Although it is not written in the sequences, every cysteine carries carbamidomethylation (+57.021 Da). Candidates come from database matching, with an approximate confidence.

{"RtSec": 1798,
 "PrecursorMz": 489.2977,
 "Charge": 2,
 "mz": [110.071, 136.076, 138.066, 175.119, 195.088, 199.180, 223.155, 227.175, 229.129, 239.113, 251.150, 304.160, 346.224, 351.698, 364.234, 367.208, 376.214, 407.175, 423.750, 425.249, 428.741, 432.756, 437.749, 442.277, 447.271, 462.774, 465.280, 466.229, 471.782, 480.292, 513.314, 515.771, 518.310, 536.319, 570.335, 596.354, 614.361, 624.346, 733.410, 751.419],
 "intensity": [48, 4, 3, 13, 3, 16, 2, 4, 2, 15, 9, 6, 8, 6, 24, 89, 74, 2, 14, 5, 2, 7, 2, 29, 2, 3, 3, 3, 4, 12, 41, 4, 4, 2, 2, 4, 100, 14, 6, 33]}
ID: LLHTAPVAR
Conf.: 99%
Lower-ranked matches: -
PTMs: none
Formula: C44H76N14O11
Theoretical neutral mass: 976.5818 Da
Precursor error: -1.0 ppm
Matched intensity: 91%
Backbone bonds with an ion: 6 of 8
Precursor neutral mass: 976.581 Da
Annotation: 614.361 = y6; 367.208 = y7-H2O++; 376.214 = y7++; 110.071 = H immonium; 513.314 = y5; 751.419 = y7; 442.277 = y4; 364.234 = b3; 199.180 = a2; 239.113 = int. HT; 423.750 = y8-H2O++; 175.119 = y1; 480.292 = precursor-H2O++; 251.150 = int. LH; 346.224 = b3-H2O; 432.756 = y8++; 733.410 = y7-H2O; 425.249 = y4-NH3; 518.310 = b5-H2O; 596.354 = y6-H2O; 227.175 = b2; 465.280 = b4; 229.129 = y2-NH3; 447.271 = b4-H2O; 536.319 = b5; 223.155 = int. LH-CO

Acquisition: The sample was taken from Homo sapiens. Dissociation method: HCD.